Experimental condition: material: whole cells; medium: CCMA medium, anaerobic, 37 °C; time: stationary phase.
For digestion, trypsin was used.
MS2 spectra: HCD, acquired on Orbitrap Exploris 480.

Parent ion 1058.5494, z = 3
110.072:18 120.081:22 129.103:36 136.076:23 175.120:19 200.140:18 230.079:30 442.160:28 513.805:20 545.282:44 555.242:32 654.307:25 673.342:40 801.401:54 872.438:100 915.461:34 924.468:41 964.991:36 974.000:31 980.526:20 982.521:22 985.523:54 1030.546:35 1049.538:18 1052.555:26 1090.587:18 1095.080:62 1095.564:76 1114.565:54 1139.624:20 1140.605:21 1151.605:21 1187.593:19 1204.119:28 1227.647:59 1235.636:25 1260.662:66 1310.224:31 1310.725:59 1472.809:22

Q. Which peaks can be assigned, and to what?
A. {"110.072": "Imm-H", "175.120": "y1", "230.079": "b2", "442.160": "b4", "545.282": "y5", "555.242": "b5", "654.307": "b6", "673.342": "y6", "801.401": "y7", "872.438": "y8", "915.461": "b16-18^2", "924.468": "b16^2", "964.991": "b17-18^2", "974.000": "b17^2", "985.523": "y9", "1030.546": "b18^2", "1052.555": "prec-18^3", "1090.587": "b10-18", "1114.565": "y10", "1151.605": "b20^2", "1204.119": "y21^2", "1227.647": "y11", "1260.662": "y22^2"}

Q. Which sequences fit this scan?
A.
- DNPDLVLEVLREHSETVLEIAQQGANQR - 99%

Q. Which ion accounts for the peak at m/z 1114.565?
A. At m/z 1114.565: y10, corresponding to the last 10 residues (EIAQQGANQR), charge 1+.

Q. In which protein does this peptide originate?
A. DSBA-like thioredoxin domain protein (DVU_0034, Q72G27, Nitratidesulfovibrio vulgaris), residues 38 to 65.